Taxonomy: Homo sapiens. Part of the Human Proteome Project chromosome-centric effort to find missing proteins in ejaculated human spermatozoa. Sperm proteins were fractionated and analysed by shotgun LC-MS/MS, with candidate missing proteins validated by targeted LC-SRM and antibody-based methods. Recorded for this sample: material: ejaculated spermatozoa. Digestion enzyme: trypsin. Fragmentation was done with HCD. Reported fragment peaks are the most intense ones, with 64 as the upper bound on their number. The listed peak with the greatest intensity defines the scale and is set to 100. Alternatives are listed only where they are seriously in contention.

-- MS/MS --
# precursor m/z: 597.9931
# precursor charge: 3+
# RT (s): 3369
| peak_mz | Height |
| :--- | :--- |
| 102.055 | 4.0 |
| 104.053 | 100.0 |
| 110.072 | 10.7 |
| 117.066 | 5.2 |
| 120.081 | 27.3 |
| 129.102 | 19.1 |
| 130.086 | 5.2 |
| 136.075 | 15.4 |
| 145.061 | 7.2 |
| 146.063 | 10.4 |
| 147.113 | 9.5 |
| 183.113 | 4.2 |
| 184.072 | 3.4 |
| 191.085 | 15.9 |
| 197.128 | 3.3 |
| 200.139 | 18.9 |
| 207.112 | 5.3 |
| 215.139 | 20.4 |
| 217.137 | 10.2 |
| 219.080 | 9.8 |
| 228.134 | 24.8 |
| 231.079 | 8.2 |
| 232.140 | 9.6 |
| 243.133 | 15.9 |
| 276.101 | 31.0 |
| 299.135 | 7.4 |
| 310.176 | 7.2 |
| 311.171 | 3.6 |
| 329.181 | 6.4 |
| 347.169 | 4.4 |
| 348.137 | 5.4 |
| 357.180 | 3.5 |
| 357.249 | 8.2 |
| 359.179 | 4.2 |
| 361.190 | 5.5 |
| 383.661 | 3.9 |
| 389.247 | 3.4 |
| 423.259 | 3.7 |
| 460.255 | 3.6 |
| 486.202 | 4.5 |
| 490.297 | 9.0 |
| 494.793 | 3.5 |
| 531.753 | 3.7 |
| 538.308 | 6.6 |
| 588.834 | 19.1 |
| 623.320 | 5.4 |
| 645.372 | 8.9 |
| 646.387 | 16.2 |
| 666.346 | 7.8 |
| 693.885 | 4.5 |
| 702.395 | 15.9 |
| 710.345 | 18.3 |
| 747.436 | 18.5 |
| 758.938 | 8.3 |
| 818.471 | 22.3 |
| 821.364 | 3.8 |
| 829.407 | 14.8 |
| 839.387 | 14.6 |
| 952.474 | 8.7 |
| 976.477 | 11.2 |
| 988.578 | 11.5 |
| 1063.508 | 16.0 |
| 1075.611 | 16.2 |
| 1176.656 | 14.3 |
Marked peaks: {"147.113": "y1", "389.247": "y3", "490.297": "y4", "646.387": "y6", "747.436": "y7", "818.471": "y8", "988.578": "y10", "494.793": "y10^2", "1075.611": "y11", "538.308": "y11^2", "1176.656": "y12", "588.834": "y12^2", "645.372": "y13^2", "702.395": "y14^2", "758.938": "y15^2", "145.061": "b2", "276.101": "b3", "129.102": "y1-18", "130.086": "y1-17", "693.885": "y14-17^2", "486.202": "b5-17", "117.066": "a2", "197.128": "int LT-18", "200.139": "int IN-28", "215.139": "int LT", "228.134": "int IN", "311.171": "int NLT-18", "329.181": "int NLT", "104.053": "M immonium"}
Peptide: SGMINLTSGLATGVTNKK
Conf.: 0.99
Mods: none
Molecular formula: C75H134N22O26S
Theoretical neutral mass: 1790.9560 Da
Share of listed intensity explained: 58%
From protein: Fibrous sheath-interacting protein 2 (FSIP2, Q5CZC0)
Position in protein: 5501-5518
Taxon: Homo sapiens
Observed mass: 1790.957 Da
Residues whose order the peaks leave open: S1-G2, G9-L10, G13-V14, N16-K17
Probable second peptide in the scan: MSFYNELYK, 2+, precursor 597.78. Ions: b2 219.080, y2 310.176, y3 423.259, y5 666.346, y6 829.407, y7 976.477, y8 1063.508